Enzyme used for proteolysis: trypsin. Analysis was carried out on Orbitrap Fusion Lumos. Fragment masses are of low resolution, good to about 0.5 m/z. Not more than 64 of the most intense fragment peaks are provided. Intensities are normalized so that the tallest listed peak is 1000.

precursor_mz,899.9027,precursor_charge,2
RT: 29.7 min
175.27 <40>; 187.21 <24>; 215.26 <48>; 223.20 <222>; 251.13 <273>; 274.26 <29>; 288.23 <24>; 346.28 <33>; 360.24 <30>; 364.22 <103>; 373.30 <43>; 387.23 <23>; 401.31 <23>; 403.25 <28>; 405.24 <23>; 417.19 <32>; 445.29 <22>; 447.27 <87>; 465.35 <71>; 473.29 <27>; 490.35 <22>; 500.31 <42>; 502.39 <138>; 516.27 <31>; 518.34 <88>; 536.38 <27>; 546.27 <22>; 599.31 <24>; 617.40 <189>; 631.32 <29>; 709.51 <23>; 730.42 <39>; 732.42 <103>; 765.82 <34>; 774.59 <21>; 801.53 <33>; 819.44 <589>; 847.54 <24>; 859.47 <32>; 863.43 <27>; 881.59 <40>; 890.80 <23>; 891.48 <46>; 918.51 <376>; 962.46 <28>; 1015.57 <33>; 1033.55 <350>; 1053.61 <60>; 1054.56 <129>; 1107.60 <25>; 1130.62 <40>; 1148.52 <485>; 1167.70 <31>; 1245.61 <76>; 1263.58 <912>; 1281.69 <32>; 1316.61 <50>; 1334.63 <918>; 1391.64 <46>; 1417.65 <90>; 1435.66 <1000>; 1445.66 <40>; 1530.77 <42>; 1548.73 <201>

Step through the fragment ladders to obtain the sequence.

The precursor sits at m/z 899.9027 with charge 2+, so the neutral mass is 1797.791 Da.

y ions in order from the C-terminus, measured from water plus a proton (19.018):
y1 175.27: +156.25 = R
y2 274.26: +98.99 = V
y3 373.30: +99.04 = V
y4 502.39: +129.09 = E
y5 617.40: +115.01 = D
y6 732.42: +115.02 = D
y7 819.44: +87.02 = S
y8 918.51: +99.07 = V
y9 1033.55: +115.04 = D
y10 1148.52: +114.97 = D
y11 1263.58: +115.06 = D
y12 1334.63: +71.05 = A
y13 1435.66: +101.03 = T
y14 1548.73: +113.07 = L/I
Final y -> MH+: 250.07 = a gap (could be H + L/I, or S + Y, in either order)

The b series goes from the N-terminus, and its starting value is a proton (1.007):
b2 251.13: +250.12 = a gap (could be H + L/I, or S + Y, in either order)
b3 364.22: +113.09 = L/I
b4 465.35: +101.13 = T
b5 536.38: +71.03 = A

The steps fix [250.12]LTADDDVSDDEVVR, where a mass stands for residues that they leave open. Any L could be I.

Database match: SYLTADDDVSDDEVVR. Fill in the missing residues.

250.12: SY, 250.095 by calculation
Total: 1797.790 Da calculated, 1797.791 Da from the precursor.

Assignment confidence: near certain, 99%
Fragment assignments: 175.27 -> y1, 223.20 -> a2, 251.13 -> b2, 274.26 -> y2, 346.28 -> b3-H2O, 364.22 -> b3, 373.30 -> y3, 447.27 -> b4-H2O, 465.35 -> b4, 502.39 -> y4, 518.34 -> b5-H2O, 536.38 -> b5, 599.31 -> y5-H2O, 617.40 -> y5, 732.42 -> y6, 819.44 -> y7, 863.43 -> b8-H2O, 918.51 -> y8, 962.46 -> b9-H2O, 1015.57 -> y9-H2O, 1033.55 -> y9, 1130.62 -> y10-H2O, 1148.52 -> y10, 1245.61 -> y11-H2O, 1263.58 -> y11, 1316.61 -> y12-H2O, 1334.63 -> y12, 1417.65 -> y13-H2O, 1435.66 -> y13, 1530.77 -> y14-H2O, 1548.73 -> y14